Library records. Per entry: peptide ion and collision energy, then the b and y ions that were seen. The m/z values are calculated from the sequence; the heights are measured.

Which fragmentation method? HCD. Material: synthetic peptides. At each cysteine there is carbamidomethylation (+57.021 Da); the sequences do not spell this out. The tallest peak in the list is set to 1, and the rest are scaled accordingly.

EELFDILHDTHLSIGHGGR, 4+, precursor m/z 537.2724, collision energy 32
175.119=0.04 [y1]
213.614=0.15 [y4++]
242.125=0.04 [y5++]
259.092=0.25 [b2]
289.162=0.24 [y3]
298.667=0.09 [y6++]
342.183=0.10 [y7++]
345.521=0.06 [y10+++]
398.725=0.20 [y8++]
426.221=0.18 [y4]
429.550=0.49 [y12+++]
467.244=0.50 [y13+++]
467.254=0.50 [y9++]
483.242=0.57 [y5]
504.939=0.28 [y14+++]
517.778=0.20 [y10++]
543.281=1.00 [y15+++]
575.292=0.35 [y11++]
592.304=0.87 [y16+++]
596.326=0.27 [y6]
629.999=0.18 [y17+++]
643.821=0.92 [y12++]
683.358=0.78 [y7]
700.363=0.63 [y13++]
756.905=0.19 [y14++]
796.442=0.20 [y8]
814.419=0.35 [y15++]
887.953=0.13 [y16++]
933.501=0.05 [y9]
1034.549=0.09 [y10]
1149.576=0.04 [y11]

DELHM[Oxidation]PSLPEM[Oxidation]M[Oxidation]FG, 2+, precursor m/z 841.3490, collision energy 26
223.108=0.08 [y2]
245.077=0.03 [b2]
370.143=0.20 [y3]
495.220=0.13 [b4]
517.179=0.16 [y4]
518.742=0.02 [b9++]
583.263=0.04 [b10++]
642.255=0.48 [b5]
646.221=0.03 [y5]
656.781=0.23 [b11++]
730.299=0.21 [b12++]
743.274=1.00 [y6]
803.833=0.08 [b13++]
826.340=0.09 [b7]
856.358=0.07 [y7]
939.424=0.91 [b8]
1040.443=0.06 [y9]
1165.519=0.11 [b10]
1312.555=0.08 [b11]

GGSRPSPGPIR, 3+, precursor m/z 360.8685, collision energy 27
115.050=0.06 [b2]
175.119=1.00 [y1]
179.595=0.02 [b4++]
193.132=0.10 [y3++]
228.122=0.05 [b5++]
270.169=0.22 [y5++]
271.638=0.06 [b6++]
288.203=0.08 [y2]
313.685=0.02 [y6++]
320.164=0.06 [b7++]
348.675=0.03 [b8++]
358.183=0.10 [b4]
385.256=0.36 [y3]
440.262=0.03 [y8++]
442.277=0.50 [y4]
483.778=0.29 [y9++]
512.288=0.12 [y10++]
539.330=0.26 [y5]
542.268=0.34 [b6]
626.362=0.03 [y6]
639.321=0.03 [b7]
696.342=0.05 [b8]
723.415=0.04 [y7]

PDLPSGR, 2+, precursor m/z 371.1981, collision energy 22
175.119=0.04 [y1]
208.616=0.02 [y4++]
213.087=0.69 [b2]
265.158=0.05 [y5++]
319.172=0.06 [y3]
326.171=0.31 [b3]
416.225=1.00 [y4]
529.309=0.42 [y5]
644.336=0.39 [y6]